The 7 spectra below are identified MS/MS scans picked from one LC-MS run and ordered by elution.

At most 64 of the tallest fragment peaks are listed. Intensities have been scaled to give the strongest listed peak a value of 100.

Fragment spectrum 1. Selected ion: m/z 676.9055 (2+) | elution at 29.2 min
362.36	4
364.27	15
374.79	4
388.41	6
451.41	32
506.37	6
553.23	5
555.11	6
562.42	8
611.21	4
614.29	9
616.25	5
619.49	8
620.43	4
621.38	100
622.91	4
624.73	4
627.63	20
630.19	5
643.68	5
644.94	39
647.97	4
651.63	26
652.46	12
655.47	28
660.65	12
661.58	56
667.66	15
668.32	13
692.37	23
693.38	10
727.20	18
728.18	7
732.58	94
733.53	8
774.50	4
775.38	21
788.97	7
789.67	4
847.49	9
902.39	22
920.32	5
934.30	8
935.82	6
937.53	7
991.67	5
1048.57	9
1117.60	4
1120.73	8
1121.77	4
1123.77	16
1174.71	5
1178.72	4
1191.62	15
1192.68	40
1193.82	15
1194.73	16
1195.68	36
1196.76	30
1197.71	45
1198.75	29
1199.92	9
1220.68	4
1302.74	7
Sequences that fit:
1) (tmtpro)-GGSDAPLK(tmtpro) (prob. 0.99)
Molecular formula: C47[13C]14H103N11[15N]4O18
Monoisotopic mass: 1351.7957 Da
Error: +0.6 ppm
Bond coverage: 5 of 7
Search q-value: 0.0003
Precursor neutral mass: 1351.796 Da
Identified fragments: b1 at 362.36; y1 at 451.41; b3 at 506.37; b4 at 621.38; y3 at 661.58; b5 at 692.37; b5 M+1 at 693.38; y4 at 732.58; y4 M+1 at 733.53; y5 at 847.49; y7 at 991.67

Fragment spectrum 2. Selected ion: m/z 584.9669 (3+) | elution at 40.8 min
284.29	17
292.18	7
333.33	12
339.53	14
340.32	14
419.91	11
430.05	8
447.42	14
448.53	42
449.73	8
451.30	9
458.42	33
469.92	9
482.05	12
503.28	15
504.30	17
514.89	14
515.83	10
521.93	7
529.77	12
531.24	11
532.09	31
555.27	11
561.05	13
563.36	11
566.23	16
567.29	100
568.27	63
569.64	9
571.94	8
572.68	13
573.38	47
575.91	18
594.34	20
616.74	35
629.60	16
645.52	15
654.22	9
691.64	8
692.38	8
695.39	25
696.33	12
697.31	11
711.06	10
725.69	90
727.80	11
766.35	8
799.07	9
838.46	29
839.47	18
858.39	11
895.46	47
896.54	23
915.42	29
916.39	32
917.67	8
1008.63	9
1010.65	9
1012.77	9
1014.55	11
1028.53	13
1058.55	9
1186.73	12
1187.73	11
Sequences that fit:
1) (tmtpro)-GTMMIGYQPHGTR (prob. 0.99)
Molecular formula: C69[13C]7H122N20[15N]2O21S2
Monoisotopic mass: 1751.8772 Da
Error: +1.0 ppm
Bond coverage: 7 of 12
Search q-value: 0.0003
Precursor neutral mass: 1751.879 Da
Identified fragments: y5++ at 284.29; y3 at 333.33; y7++ at 430.05; b6++ at 448.53; y8++ at 458.42; y9++ at 514.89; b7++ at 529.77; y5 at 567.29; b3 at 594.34; y6 at 695.39; b10++ at 711.06; b5 at 838.46; b5 M+1 at 839.47; y7 at 858.39; b6 at 895.46; b6 M+1 at 896.54; y8 at 915.42; y9 at 1028.53; b7 at 1058.55; b8 at 1186.73

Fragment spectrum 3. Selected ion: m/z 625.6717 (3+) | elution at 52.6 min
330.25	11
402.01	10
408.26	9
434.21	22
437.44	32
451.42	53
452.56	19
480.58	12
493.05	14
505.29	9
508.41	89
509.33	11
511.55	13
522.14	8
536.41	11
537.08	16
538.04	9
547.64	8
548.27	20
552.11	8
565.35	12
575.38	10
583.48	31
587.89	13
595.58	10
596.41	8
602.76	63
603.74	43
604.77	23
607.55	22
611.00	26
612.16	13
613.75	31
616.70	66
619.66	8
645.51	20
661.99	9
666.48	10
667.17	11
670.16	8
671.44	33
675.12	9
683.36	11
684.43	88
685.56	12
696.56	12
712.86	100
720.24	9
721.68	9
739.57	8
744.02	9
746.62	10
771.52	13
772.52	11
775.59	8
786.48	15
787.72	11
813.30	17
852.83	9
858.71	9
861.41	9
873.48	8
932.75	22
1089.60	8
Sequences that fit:
1) (tmtpro)-EPQLTSEDYGK(tmtpro) (prob. 0.99)
Molecular formula: C70[13C]14H133N15[15N]4O28
Monoisotopic mass: 1873.9919 Da
Error: +0.8 ppm
Bond coverage: 6 of 10
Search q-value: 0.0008
Precursor neutral mass: 1873.993 Da
Identified fragments: b1 at 434.21; b5++ at 437.44; y1 at 451.42; y1 M+1 at 452.56; y2 at 508.41; y2 M+1 at 509.33; b8++ at 602.76; prec-H2O+++ at 619.66; y3 at 671.44; b9++ at 684.43; b10++ at 712.86; y10++ at 721.68; y4 at 786.48; b5 at 873.48; b7 at 1089.60

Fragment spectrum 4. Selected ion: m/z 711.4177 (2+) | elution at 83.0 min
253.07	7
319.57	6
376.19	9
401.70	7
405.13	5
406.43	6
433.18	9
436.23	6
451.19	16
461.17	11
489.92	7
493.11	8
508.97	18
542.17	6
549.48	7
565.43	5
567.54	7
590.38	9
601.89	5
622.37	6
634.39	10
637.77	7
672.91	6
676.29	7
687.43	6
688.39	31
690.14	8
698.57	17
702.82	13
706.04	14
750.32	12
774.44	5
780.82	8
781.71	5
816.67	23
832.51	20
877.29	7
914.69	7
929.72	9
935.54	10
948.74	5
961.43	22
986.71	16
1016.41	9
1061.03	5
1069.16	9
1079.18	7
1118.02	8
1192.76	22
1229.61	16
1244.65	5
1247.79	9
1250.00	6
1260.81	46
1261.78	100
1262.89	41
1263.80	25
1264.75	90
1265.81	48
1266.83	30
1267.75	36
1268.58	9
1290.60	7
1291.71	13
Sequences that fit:
1) (tmtpro)-GVEILLSSSGR (prob. 0.90)
Molecular formula: C55[13C]7H109N15[15N]2O20
Monoisotopic mass: 1420.8210 Da
Error: -0.1 ppm
Bond coverage: 6 of 10
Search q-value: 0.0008
Precursor neutral mass: 1420.821 Da
Identified fragments: a2 at 433.18; b2 at 461.17; y5 at 493.11; b3 at 590.38; b5 at 816.67; y8 at 832.51; b6 at 929.72; y9 at 961.43; b7 at 1016.41; b10-H2O at 1229.61; b10 at 1247.79

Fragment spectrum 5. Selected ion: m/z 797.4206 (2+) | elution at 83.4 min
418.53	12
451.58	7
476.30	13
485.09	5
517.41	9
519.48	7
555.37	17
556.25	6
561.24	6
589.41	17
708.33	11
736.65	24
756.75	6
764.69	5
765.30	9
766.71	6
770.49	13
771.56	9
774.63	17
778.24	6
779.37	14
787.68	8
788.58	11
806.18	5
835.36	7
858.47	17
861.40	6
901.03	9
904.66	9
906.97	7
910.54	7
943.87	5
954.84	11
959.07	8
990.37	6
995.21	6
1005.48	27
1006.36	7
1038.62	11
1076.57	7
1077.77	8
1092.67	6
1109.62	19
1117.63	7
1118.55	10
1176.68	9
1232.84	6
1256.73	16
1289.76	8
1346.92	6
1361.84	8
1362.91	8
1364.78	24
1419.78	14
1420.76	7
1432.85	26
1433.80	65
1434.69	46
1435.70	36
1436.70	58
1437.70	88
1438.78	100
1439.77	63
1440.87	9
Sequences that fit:
1) (tmtpro)-GNLFSSQAFYR (prob. 0.99)
Molecular formula: C67[13C]7H109N17[15N]2O20
Monoisotopic mass: 1592.8272 Da
Error: -0.3 ppm
Bond coverage: 8 of 10
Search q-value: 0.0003
Precursor neutral mass: 1592.827 Da
Identified fragments: b2 at 476.30; b3 at 589.41; prec-H2O++ at 788.58; y7 at 858.47; b6 at 910.54; y8 at 1005.48; y8 M+1 at 1006.36; b7 at 1038.62; b8-NH3 at 1092.67; b8 at 1109.62; y9 at 1118.55; b9 at 1256.73; b10 at 1419.78; b10 M+1 at 1420.76

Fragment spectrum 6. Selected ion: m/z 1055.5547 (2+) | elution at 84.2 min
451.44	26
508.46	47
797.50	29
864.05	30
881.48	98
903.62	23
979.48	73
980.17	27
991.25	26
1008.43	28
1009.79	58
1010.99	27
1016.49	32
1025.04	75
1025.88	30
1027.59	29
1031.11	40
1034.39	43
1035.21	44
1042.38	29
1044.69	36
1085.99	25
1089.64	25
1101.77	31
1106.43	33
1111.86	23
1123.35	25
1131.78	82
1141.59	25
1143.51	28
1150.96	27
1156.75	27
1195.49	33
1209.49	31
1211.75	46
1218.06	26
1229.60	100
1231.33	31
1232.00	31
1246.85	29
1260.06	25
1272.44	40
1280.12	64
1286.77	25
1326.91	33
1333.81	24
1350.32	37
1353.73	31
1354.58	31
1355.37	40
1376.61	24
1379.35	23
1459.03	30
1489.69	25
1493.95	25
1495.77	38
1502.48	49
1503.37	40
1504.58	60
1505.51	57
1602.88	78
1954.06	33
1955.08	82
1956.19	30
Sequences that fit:
1) (tmtpro)-GIMEEDSYPYIGK(tmtpro) (prob. 0.99)
Molecular formula: C83[13C]14H150N16[15N]4O29S
Monoisotopic mass: 2109.0949 Da
Error: -0.0 ppm
Bond coverage: 8 of 12
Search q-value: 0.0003
Precursor neutral mass: 2109.095 Da
Identified fragments: y1 at 451.44; y2 at 508.46; y5 at 881.48; b6 at 979.48; y6-NH3 at 1027.59; y6 at 1044.69; y7 at 1131.78; b8 at 1229.60; y8 at 1246.85; b10 at 1489.69; y10 at 1504.58; y10 M+1 at 1505.51; b11 at 1602.88

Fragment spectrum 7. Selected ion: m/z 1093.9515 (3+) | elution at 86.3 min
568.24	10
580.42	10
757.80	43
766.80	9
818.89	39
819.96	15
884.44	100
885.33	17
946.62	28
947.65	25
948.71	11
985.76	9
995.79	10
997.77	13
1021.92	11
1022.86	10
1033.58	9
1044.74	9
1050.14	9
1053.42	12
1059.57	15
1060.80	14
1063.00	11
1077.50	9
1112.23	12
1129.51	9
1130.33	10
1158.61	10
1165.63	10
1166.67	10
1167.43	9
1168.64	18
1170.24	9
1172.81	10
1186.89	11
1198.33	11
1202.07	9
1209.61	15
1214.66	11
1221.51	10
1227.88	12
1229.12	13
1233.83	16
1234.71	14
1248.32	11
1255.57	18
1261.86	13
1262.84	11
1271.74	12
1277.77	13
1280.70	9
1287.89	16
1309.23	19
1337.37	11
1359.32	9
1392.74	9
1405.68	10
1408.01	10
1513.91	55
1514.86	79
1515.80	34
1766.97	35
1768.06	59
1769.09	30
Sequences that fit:
1) (tmtpro)-AIALLEQFASM(ox)TGIPEDIIPVAVEK(tmtpro) (prob. 0.90)
Molecular formula: C137[13C]14H249N29[15N]4O44S
Monoisotopic mass: 3278.8333 Da
Error: -0.2 ppm
Bond coverage: 7 of 24
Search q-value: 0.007
Precursor neutral mass: 3278.833 Da
Identified fragments: y2 at 580.42; y11++ at 757.80; b13-H2O++ at 818.89; b14++ at 884.44; y6 at 946.62; y7 at 1059.57; b19-H2O++ at 1158.61; y8 at 1172.81; b9 at 1261.86; b9 M+1 at 1262.84; y9 at 1287.89; y11 at 1513.91; b14 at 1766.97

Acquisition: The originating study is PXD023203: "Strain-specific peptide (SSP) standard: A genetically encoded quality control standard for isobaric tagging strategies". Species sampled: Mus musculus. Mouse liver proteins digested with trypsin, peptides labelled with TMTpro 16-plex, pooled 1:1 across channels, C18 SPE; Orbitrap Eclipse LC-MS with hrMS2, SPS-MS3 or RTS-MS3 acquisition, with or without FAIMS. The sample: material: liver; mixed channels: liver from 8 mouse strains (129S1/SvImJ, A/J, C57BL/6J, CAST/EiJ, NOD/ShiLtJ, NZO/HlLtJ, PWK/PhJ, WSB/EiJ). Enzymatic digestion was performed using trypsin. Spectra from Orbitrap Eclipse, fragmentation method CID. Fragment tolerance: 0.5 m/z.